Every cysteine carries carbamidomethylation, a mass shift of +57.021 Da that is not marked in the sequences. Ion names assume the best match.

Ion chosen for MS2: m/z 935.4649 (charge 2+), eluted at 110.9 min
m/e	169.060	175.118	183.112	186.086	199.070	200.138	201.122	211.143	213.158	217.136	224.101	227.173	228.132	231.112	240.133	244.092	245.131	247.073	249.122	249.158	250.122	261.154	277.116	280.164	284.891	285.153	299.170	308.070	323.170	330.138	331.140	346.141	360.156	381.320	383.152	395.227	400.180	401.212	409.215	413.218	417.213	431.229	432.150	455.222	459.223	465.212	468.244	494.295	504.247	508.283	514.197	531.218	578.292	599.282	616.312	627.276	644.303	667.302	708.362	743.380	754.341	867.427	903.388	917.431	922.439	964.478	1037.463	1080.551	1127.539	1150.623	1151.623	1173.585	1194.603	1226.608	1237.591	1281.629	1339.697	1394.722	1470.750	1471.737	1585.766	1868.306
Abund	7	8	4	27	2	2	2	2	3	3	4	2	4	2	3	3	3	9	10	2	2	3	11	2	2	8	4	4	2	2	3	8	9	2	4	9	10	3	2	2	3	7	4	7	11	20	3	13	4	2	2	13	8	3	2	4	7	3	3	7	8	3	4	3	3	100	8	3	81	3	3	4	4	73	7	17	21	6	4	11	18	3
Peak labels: 175.118 [y1 +R], 417.213 [y4 +GGQ], 504.247 [y5 +S], 667.302 [y6 +Y], 754.341 [y7 +S], 867.427 [y8 +L], 964.478 [y9 +P], 1127.539 [y10 +Y], 1226.608 [y11 +V], 1339.697 [y12 +I], 1470.750 [y13 +M], 1585.766 [y14 +D], 186.086 [b2 +GQ], 285.153 [b3 +V], 400.180 [b4 +D], 531.218 [b5 +M], 644.303 [b6 +I], 743.380 [b7 +V], 169.060 [b2-NH3], 383.152 [b4-NH3], 514.197 [b5-NH3], 627.276 [b6-NH3], 616.312 [a6], 183.112 [int(LS-H2O)], 200.138 [int(QV-CO)], 201.122 [int(LS)], 211.143 [int(PL)], 213.158 [int(IV)], 217.136 [int(MI-CO)], 228.132 [int(QV)], 245.131 [int(MI)], 247.073 [int(DM)], 330.138 [int(SGGQ)], 346.141 [int(VDM)], 360.156 [int(DMI)], 459.223 [int(VDMI)]
Rank 1: GQVDMIVYPLSYSGGQR
ID confidence: 99%
Other contenders: -
Elemental formula: C82H128N22O26S; Explained intensity: 68%; Residues the ladder does not order: G1-Q2, G14-Q16

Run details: The proteins were cleaved with trypsin. The mass spectrometer used for acquisition was Q Exactive.